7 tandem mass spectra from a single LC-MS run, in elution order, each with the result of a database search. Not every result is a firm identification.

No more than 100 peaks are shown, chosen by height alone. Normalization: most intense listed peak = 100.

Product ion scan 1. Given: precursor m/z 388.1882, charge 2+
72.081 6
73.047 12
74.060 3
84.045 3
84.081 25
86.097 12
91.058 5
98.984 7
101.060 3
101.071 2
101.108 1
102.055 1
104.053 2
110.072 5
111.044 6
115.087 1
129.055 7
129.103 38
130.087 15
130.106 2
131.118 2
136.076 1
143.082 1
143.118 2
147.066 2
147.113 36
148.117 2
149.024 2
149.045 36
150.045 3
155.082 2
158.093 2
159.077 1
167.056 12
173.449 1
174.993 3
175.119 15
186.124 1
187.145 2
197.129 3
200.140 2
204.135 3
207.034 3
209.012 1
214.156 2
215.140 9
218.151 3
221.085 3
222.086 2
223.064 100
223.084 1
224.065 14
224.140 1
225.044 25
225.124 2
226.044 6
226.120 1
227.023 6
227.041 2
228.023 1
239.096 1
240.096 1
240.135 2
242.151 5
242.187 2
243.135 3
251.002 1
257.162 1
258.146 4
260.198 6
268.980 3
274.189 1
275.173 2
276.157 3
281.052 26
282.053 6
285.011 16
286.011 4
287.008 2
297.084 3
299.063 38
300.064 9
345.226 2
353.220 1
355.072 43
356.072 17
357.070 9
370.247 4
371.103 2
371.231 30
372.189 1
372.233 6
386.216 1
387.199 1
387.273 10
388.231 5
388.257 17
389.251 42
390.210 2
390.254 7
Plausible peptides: no peptide assigned

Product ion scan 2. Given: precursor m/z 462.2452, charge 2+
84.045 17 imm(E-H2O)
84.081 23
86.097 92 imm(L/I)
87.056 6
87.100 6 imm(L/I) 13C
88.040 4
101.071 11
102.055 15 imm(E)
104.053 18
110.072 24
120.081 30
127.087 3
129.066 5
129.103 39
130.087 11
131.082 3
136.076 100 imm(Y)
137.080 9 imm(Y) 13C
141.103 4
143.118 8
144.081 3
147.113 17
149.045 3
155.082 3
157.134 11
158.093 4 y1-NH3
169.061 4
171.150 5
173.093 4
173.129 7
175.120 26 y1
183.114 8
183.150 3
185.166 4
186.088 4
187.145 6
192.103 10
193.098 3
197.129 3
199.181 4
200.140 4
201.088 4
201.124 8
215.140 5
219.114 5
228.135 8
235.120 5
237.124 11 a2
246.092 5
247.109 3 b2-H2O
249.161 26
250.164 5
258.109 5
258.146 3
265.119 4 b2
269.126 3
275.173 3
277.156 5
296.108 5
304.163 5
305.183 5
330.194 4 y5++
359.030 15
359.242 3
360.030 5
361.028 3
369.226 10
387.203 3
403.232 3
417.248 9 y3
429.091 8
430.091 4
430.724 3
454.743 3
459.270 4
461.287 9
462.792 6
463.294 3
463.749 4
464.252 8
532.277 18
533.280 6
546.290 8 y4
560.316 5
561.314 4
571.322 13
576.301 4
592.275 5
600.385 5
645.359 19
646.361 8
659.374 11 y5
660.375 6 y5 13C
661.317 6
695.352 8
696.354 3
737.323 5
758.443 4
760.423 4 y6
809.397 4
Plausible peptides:
#1 YTIEEIR: 25%
#2 YTIEELR: 25%
#3 something else: 50%
Mass alone cannot separate the I and L versions.

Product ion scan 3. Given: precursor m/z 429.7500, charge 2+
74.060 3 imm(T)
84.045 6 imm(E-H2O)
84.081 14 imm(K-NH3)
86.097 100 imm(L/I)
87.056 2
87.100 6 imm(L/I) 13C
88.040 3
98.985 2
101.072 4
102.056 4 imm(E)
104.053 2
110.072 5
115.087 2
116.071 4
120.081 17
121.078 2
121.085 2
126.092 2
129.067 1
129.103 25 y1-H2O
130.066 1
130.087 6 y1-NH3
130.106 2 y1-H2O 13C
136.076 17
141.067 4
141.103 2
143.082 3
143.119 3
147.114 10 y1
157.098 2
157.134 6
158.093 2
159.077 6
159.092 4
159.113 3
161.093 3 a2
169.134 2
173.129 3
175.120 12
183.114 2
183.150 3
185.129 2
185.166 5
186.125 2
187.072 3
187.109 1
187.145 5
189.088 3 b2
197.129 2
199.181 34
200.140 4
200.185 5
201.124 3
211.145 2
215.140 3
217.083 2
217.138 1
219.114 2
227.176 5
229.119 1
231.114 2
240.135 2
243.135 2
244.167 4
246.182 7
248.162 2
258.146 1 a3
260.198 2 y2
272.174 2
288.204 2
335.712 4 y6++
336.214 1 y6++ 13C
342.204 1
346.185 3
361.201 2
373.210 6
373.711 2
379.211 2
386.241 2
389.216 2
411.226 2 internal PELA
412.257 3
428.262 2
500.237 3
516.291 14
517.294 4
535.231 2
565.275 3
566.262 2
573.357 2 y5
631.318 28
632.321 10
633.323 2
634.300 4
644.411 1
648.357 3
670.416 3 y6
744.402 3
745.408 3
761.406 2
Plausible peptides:
#1 STPELALK: 35%
#2 something else: 65%

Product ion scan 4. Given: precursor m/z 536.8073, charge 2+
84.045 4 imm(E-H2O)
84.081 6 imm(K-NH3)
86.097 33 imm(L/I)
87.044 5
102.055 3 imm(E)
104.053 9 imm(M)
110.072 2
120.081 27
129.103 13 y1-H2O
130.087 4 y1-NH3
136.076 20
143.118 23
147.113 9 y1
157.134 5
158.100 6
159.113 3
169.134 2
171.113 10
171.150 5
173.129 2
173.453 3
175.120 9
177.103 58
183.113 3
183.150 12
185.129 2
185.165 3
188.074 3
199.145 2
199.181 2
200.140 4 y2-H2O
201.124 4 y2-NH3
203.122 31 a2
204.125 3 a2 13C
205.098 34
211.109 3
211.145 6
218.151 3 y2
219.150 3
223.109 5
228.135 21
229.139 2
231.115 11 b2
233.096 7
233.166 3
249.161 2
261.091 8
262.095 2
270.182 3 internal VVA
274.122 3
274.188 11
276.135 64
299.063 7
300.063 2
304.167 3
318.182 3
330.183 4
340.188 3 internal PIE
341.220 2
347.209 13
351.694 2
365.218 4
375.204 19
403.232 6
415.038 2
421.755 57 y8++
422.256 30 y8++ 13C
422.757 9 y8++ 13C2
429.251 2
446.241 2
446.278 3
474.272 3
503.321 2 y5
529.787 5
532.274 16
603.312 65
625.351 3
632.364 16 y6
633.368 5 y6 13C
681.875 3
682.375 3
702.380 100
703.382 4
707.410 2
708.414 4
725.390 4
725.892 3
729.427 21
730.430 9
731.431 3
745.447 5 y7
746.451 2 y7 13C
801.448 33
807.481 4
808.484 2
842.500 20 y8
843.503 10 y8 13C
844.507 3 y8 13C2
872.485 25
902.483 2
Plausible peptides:
#1 MVPIESVVAK: 95%
PTMs: none
Elemental formula: C48H85N11O14S
Monoisotopic mass: 1071.5998 Da
Intensity explained: 28%
Order not fixed by the main ion series: M1-V2, S6-V8

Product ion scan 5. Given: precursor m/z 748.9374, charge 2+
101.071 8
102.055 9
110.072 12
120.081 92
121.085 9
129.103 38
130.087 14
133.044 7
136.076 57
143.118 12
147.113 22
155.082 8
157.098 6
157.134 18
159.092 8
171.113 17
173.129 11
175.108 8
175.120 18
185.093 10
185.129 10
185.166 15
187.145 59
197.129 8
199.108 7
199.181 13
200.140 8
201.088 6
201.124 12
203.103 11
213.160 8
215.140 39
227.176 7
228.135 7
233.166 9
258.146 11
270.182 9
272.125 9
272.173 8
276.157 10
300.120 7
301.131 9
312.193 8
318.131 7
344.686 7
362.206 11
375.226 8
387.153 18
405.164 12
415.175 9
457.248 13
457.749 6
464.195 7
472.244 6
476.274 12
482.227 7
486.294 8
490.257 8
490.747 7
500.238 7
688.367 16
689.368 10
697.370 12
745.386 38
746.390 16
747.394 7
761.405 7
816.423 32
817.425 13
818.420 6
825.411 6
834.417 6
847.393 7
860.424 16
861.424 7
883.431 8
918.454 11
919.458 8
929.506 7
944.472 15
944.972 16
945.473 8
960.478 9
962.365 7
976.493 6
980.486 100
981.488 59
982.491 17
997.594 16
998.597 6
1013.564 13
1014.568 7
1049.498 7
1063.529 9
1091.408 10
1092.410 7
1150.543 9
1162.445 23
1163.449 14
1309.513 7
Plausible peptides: unidentified

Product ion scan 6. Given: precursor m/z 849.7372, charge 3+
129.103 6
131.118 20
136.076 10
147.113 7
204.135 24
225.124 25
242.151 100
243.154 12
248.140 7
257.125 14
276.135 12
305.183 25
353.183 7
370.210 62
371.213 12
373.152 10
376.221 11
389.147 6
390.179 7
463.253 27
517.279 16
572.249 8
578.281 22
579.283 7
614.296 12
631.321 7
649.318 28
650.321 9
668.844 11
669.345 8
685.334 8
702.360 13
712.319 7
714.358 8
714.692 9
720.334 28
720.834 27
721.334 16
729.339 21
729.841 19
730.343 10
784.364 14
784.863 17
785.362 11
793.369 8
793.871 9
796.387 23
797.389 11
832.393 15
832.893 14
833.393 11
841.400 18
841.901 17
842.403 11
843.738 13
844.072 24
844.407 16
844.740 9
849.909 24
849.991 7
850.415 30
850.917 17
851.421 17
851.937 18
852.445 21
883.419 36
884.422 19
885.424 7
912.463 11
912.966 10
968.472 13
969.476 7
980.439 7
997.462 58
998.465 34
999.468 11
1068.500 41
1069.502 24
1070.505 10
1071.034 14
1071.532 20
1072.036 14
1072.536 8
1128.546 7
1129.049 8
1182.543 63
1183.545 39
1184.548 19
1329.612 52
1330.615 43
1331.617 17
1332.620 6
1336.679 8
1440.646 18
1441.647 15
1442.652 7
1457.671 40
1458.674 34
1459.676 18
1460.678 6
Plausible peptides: no reliable match

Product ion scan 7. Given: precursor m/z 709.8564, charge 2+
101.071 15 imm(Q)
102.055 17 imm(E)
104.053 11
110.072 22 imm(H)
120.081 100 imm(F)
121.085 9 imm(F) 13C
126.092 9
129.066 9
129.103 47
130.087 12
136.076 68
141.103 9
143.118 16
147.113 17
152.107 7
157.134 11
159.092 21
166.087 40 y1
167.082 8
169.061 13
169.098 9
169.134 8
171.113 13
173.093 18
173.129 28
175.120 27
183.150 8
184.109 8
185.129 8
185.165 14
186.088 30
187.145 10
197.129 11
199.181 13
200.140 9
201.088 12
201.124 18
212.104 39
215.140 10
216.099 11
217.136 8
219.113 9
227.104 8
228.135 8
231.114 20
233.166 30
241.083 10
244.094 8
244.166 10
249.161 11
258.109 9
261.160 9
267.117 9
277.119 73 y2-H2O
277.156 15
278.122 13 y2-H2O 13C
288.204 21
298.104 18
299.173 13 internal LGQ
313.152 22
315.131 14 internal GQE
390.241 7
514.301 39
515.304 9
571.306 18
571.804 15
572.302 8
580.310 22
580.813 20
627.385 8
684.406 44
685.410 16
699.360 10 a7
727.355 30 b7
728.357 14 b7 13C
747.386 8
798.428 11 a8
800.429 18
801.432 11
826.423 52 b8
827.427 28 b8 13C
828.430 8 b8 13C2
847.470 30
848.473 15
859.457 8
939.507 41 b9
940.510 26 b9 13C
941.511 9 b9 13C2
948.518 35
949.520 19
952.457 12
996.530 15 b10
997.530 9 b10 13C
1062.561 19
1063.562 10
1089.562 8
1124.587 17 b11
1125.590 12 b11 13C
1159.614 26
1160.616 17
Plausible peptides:
#1 GGSQLHFVLGQEF: 95%
PTMs: none
Elemental formula: C65H95N17O19
Monoisotopic mass: 1417.6990 Da
Intensity explained: 33%
Order not fixed by the main ion series: G1-F7

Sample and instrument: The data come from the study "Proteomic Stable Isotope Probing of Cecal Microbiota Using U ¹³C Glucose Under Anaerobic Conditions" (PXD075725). Conditions of this sample: organism: mouse cecal microbiota; treatment: 100% U-13C glucose labelling; medium: deoxygenated M9 medium with 0.3 g/L sodium thioglycolate; setting: anaerobic incubation. The digest was prepared with trypsin. Instrument: Orbitrap Fusion Lumos, HCD.